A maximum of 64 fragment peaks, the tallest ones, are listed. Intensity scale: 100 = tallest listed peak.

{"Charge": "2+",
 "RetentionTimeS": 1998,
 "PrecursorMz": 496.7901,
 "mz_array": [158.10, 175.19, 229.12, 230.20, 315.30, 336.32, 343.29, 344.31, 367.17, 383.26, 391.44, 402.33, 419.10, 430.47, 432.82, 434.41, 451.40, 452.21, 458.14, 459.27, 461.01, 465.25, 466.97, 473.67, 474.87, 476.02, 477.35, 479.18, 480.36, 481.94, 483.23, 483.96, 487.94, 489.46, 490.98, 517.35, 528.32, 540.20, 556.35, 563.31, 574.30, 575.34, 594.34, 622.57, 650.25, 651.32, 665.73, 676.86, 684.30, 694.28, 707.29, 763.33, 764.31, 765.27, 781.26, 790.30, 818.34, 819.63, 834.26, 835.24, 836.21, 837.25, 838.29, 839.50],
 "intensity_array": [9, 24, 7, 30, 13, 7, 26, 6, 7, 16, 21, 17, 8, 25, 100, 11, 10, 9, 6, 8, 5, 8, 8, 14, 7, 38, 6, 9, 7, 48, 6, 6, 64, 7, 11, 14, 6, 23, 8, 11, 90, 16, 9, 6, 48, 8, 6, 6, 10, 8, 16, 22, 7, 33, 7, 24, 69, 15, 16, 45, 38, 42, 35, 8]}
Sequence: (+229.16)-LSSGPFR 98%
Backbone bonds with an ion: 5 of 6; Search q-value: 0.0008; Source protein: DNA (cytosine-5)-methyltransferase 1 (DNMT1, P26358); Position in protein: 1357-1363; Organism: Homo sapiens; Observed mass: 991.566 Da; Residues whose order the peaks leave open: P5-F6
Fragment assignments:
y(1)-17	158.10
y(1)	175.19
a(1)	315.30
b(1)	343.29
a(2)	402.33
y(3)	419.10
b(2)	430.47
y(4)-18	458.14
y(4)-17	459.27
y(4)	476.02
parent-18^2	487.94
a(3)	489.46
b(3)	517.35
b(4)-18	556.35
y(5)	563.31
b(4)	574.30
b(4) iso1	575.34
y(6)	650.25
y(6) iso1	651.32
b(6)	818.34

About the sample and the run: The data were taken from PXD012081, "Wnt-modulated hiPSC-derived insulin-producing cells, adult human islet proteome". The material is from Homo sapiens. The sample: run type: fraction series; material: hiPSC-derived pancreatic endocrine cells and adult pancreatic islets (mixed in TMT pool); extract: basic pH reversed-phase peptide fraction. The sample was digested using trypsin. Fragment spectra were generated by CID and measured on Orbitrap Fusion. Low-resolution MS/MS; allow 0.5 m/z on fragment masses.